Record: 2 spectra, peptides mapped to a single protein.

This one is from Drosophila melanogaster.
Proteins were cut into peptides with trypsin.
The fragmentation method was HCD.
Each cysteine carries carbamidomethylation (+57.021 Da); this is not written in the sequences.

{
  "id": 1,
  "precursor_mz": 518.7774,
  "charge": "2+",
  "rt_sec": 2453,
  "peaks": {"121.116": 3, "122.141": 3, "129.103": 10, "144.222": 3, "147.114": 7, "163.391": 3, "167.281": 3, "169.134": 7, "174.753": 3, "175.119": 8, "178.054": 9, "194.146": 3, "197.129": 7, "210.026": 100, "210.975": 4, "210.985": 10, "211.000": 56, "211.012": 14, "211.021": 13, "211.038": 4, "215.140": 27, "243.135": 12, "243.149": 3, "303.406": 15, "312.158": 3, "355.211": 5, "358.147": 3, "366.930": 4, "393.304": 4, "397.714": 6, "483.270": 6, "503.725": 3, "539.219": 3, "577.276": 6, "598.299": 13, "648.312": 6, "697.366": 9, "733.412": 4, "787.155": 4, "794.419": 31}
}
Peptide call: IEPVDQHAK
Probability correct: 0.99
What each peak is: 147.114 y1, 355.211 y3, 483.270 y4, 598.299 y5, 697.366 y6, 794.419 y7, 397.714 y7++, 243.135 b2, 129.103 y1-H2O, 215.140 a2, 312.158 PVD internal, 577.276 PVDQH internal, 648.312 PVDQHA internal

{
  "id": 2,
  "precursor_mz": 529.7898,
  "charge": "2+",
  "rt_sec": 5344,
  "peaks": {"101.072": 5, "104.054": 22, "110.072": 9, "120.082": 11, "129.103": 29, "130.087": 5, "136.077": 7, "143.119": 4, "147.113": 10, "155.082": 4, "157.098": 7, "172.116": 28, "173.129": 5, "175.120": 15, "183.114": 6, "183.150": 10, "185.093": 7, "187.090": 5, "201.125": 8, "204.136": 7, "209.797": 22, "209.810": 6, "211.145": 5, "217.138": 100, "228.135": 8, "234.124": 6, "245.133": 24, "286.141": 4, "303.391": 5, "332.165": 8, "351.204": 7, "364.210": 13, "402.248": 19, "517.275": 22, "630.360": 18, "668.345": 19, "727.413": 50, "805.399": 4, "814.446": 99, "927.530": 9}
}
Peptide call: MISPLDVQR
Probability correct: 0.99
What each peak is: 175.120 y1, 402.248 y3, 517.275 y4, 630.360 y5, 727.413 y6, 364.210 y6++, 814.446 y7, 927.530 y8, 245.133 b2, 332.165 b3, 217.138 a2, 157.098 SP-CO internal, 173.129 IS-CO internal, 183.114 IS-H2O internal, 183.150 PL-CO internal, 185.093 SP internal, 201.125 IS internal, 211.145 PL internal, 228.135 VQ internal, 101.072 immonium Q, 104.054 immonium M

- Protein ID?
  Ubiquinone biosynthesis O-methyltransferase, mitochondrial (Coq3, Q9VIF3).

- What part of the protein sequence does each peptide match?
  IEPVDQHAK (152-160), MISPLDVQR (234-242).

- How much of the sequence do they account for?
  Coverage: 18 of 310 residues, 6%.